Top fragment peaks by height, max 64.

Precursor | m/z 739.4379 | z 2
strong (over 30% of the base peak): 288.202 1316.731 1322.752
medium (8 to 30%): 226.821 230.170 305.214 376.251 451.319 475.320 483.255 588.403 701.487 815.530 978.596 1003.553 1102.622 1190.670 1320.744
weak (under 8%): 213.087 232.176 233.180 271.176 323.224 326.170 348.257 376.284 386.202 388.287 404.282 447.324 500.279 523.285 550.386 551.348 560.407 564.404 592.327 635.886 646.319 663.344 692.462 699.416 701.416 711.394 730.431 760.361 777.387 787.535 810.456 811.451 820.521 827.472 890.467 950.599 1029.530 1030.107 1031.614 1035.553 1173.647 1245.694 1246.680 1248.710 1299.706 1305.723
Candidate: (+304.21)-AVLINYPDLR (prob. 99%)
Modifications: a TMTpro tag on the N-terminus
Molecular formula: C62[13C]7H113N15[15N]2O18
Mass error: -0.9 ppm
Protein match: imidazole glycerol-phosphate synthase (hisF, Q6MME3)
Species: Bdellovibrio bacteriovorus
Neutral mass: 1476.861 Da
Fragment annotation: [(288.202, "y2"), (500.279, "y4"), (663.344, "y5"), (777.387, "y6"), (890.467, "y7"), (1003.553, "y8"), (1102.622, "y9"), (376.251, "b1"), (475.320, "b2"), (588.403, "b3"), (701.487, "b4"), (815.530, "b5"), (978.596, "b6"), (1190.670, "b8"), (271.176, "y2-NH3"), (386.202, "y3-NH3"), (483.255, "y4-NH3"), (646.319, "y5-NH3"), (760.361, "y6-NH3"), (1173.647, "b8-NH3"), (348.257, "a1"), (447.324, "a2"), (560.407, "a3"), (787.535, "a5"), (950.599, "a6"), (730.431, "prec-H2O++"), (213.087, "PD internal"), (326.170, "PDL internal"), (305.214, "intact tag")]

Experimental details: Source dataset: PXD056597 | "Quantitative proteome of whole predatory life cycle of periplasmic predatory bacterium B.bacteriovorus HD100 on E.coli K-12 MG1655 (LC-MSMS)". Organism of origin: Bdellovibrio bacteriovorus HD100. Experimental condition: strain: HD100 and K-12 MG1655; material: cell pellet; genotype: wild type; medium: Ca/HEPES buffer. The proteins had been digested by trypsin. Spectra from Orbitrap Fusion Lumos.